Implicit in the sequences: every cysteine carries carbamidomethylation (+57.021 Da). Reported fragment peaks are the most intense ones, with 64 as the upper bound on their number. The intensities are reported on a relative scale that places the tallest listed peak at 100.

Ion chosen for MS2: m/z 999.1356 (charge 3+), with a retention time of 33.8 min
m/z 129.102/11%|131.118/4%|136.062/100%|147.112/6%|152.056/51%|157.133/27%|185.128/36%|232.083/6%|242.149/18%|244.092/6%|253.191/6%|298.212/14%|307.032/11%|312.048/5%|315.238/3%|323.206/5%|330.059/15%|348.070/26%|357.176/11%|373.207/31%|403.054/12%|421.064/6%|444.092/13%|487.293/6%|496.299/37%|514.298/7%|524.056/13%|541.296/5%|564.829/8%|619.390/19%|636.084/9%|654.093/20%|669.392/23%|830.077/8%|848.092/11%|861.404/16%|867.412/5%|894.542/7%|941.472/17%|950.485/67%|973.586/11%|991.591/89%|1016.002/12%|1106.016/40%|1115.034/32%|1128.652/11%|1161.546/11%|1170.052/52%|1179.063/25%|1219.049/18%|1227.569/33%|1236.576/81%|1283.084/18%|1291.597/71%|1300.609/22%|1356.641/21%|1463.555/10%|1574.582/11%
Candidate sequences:
* ALIQDQS[Phospho]EEEEEEEKHPPKPAKPEK, good, 90%
PTMs: phosphorylation on S7
Molecular formula: C125H200N33O50P
Monoisotopic mass: 2994.3859 Da
Precursor mass error: -0.3 ppm
Explained intensity: 44%
Backbone bonds with an ion: 10 of 24
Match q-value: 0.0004
Species: Homo sapiens
Measured neutral mass: 2994.385 Da
Cleavage: one end was not made by the enzyme
Residues the ladder does not order: A1-L2, Q4-D5, Q6-E8, E9-K15, P18-K19, P20-K22, P23-E24
Peak identities: y1-H2O = 129.10, y1 = 147.11, a2 = 157.13, b2 = 185.13, y4-H2O^2 = 242.15, int. QD = 244.09, b3 = 298.21, int. PPK = 323.21, int. IQD = 357.18, y3 = 373.21, y9-H2O^2 = 487.29, y9^2 = 496.30, b5 = 541.30, y10^2 = 564.83, int. PPKPAK = 619.39, y6 = 669.39, b8-H3PO4 = 867.41, y8 = 894.54, y9-H2O = 973.59, y9 = 991.59, y17^2 = 1016.00, y10 = 1128.65, y20-H3PO4^2 = 1179.06, y20-H2O^2 = 1219.05, y21-H3PO4^2 = 1236.58, y22-H3PO4^2 = 1300.61, b12-H2O = 1463.56

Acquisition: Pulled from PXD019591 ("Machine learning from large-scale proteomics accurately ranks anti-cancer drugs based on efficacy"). Organism of origin: Homo sapiens. Recorded for this sample: material: cancer cell line. The digesting enzyme was trypsin. The instrument used was Q Exactive Plus.